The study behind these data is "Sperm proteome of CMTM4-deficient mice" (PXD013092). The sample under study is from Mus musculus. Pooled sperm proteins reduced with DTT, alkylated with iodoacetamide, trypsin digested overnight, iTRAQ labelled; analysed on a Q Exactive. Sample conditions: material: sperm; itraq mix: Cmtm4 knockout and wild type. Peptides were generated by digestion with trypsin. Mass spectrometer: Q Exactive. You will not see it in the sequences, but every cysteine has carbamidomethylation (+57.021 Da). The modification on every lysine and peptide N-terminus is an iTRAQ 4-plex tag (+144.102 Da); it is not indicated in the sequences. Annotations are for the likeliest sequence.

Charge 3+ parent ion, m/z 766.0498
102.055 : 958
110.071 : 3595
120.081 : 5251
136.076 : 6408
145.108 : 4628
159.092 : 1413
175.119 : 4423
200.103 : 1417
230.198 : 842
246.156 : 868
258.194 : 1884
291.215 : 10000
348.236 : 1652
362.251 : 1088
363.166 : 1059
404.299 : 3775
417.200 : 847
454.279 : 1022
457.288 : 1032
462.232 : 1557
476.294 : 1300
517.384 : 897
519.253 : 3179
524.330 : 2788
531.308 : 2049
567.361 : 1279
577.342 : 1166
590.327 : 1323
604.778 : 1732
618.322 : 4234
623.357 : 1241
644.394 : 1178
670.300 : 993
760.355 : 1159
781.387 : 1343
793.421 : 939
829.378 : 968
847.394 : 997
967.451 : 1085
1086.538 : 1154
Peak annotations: 291.215 y1 +K; 404.299 y2 +L; 517.384 y3 +L; 258.194 b1 +L; 604.778 b8++; 670.300 b9++ +M; 230.198 a1; 102.055 imm E; 120.081 imm F; 136.076 imm Y; 145.108 tag ion
Suggested sequence: LFECDRDQMYYNLLK (confidence 90%)
Monoisotopic mass: 2295.1271 Da; Precursor mass error: +0.2 ppm; Share of listed intensity explained: 44%; Bonds covered: 6 of 14; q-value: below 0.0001; Taxon: Mus musculus; Observed mass: 2295.128 Da; Residues whose order the peaks leave open: F2-Q8, Y10-N12